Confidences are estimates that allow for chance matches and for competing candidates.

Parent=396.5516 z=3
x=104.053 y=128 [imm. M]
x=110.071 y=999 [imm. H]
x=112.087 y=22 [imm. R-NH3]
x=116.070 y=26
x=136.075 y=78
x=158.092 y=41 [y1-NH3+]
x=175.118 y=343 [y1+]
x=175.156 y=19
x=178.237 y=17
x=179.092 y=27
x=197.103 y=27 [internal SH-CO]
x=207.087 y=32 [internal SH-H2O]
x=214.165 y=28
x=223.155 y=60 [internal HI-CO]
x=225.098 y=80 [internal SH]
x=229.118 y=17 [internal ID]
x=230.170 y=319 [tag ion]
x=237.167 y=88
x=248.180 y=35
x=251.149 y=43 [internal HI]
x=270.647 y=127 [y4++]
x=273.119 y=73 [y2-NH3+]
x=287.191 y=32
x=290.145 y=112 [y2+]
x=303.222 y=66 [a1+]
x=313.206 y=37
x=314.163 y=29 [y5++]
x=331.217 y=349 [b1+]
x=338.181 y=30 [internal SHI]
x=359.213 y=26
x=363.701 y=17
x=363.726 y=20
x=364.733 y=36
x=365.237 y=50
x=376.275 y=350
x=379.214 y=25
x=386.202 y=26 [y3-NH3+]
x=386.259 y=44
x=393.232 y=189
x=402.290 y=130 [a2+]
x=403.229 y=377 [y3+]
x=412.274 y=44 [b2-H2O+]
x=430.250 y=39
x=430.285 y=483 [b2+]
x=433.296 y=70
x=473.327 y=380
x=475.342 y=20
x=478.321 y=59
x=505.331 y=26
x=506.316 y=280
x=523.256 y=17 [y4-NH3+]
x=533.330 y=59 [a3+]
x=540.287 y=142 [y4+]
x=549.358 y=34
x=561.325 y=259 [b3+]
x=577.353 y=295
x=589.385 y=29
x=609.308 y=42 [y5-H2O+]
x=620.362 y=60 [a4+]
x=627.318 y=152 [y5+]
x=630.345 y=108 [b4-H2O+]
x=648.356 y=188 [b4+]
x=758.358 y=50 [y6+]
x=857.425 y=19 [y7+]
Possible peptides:
1. (+229.16)-TVMSHIDR [99%]
Mods: a TMT 6/10/11-plex tag on the N-terminus
Elemental formula: C47[13C]4H87N14[15N]O15S
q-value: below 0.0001
Protein: N-acetyltaurine hydrolase (PTER, A0ABI7YS32)
Location: 241-248
Taxon: Felis catus
Residues the ladder does not order: none

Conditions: The sample was taken from Felis catus. Sample details: material: kidney cortex. The digestion used trypsin. Source instrument: Orbitrap Fusion Lumos.